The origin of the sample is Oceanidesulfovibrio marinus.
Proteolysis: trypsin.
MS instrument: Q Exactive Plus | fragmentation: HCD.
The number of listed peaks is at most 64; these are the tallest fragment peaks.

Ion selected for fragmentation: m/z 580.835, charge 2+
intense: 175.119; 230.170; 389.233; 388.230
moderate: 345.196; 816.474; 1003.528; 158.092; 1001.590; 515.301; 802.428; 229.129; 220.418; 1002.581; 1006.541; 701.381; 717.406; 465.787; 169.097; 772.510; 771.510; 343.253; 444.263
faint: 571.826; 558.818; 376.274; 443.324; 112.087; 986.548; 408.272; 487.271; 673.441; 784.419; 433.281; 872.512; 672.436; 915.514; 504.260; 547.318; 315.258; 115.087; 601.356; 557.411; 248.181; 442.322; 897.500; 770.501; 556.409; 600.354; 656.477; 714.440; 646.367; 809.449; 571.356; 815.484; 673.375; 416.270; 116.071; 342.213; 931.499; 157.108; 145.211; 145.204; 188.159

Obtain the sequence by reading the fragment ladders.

The precursor's neutral mass is 1159.655 Da, given m/z 580.835 and charge 2+.

Reading from the C-terminal end, the y series starts at water plus a proton (19.018):
y1 175.119: +156.101 = R
y? 646.367: +471.248 = a gap of unknown composition
y? 717.406: +71.039 = A
y? 816.474: +99.068 = V
Step from the final y ion to the whole peptide (MH+): 344.19 = D with the terminal +229.16

b series, reading in from the N-terminus, initial value a proton (1.007):
b1 345.196: +344.189 = D with the terminal +229.16
b2 444.263: +99.067 = V
b3 515.301: +71.038 = A
b4 701.381: +186.080 = W
b5 802.428: +101.047 = T
b6 915.514: +113.086 = L/I
b7 986.548: +71.034 = A
Spacing between the final b ion and MH+ minus water: 156.10 = R

matched_peptide = (+229.16)-DVAWTLAR; calculated_mass = 1159.655 Da. Note that the steps do not separate L from I.

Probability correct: 99%
Peaks accounted for: 175.119 (y1) | 646.367 (y5) | 717.406 (y6) | 816.474 (y7) | 345.196 (b1) | 444.263 (b2) | 515.301 (b3) | 701.381 (b4) | 802.428 (b5) | 915.514 (b6) | 986.548 (b7) | 157.108 (y1-H2O) | 158.092 (y1-NH3) | 229.129 (y2-NH3) | 342.213 (y3-NH3) | 784.419 (b5-H2O) | 897.500 (b6-H2O) | 416.270 (a2) | 571.826 (precursor-H2O^2) | 112.087 (imm. R-NH3) | 230.170 (cleaved tag)